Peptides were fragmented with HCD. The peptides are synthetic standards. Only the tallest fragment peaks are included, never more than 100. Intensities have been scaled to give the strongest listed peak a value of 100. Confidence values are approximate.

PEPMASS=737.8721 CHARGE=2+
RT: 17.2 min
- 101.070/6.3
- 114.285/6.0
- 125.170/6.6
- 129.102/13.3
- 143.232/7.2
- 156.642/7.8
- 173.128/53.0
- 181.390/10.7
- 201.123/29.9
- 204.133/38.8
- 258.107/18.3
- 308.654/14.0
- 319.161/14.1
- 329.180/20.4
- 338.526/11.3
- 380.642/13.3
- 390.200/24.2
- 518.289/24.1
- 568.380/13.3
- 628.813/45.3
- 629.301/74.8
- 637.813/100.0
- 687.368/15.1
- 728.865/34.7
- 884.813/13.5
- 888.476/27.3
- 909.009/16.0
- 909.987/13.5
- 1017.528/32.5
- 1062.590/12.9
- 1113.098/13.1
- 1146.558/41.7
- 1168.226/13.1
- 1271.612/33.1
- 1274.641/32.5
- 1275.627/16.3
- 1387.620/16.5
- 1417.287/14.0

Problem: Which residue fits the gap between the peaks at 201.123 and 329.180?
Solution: The two peaks differ by 128.057; this matches glutamine (Q), residue mass 128.059.

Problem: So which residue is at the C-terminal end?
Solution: Residue: lysine (K).

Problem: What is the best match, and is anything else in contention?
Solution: TVQEEEQLKADGK [0.99]

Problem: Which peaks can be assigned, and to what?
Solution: y2+ +GK at 204.133 | y3+ +D at 319.161 | y4+ +A at 390.200 | y5+ +K at 518.289 | y8+ +EQL at 888.476 | y9+ +E at 1017.528 | y10+ +E at 1146.558 | y11+ +Q at 1274.641 | y11++ at 637.813 | b2+ +TV at 201.123 | b3+ +Q at 329.180 | b11+ at 1271.612 | y1-H2O+ at 129.102 | y11-H2O++ at 628.813 | y11-NH3++ at 629.301 | a2+ at 173.128 | parent-H2O++ at 728.865 | internal QE at 258.107 | immonium Q at 101.070

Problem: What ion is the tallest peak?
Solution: m/z 637.813 is labelled y11++, which refers to the last 11 residues (QEEEQLKADGK), charge 2+.

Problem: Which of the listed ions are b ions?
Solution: b2, b3 and b11.

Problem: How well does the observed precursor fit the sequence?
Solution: Using the theoretical m/z of 737.8728, one obtains an error of -1.0 ppm.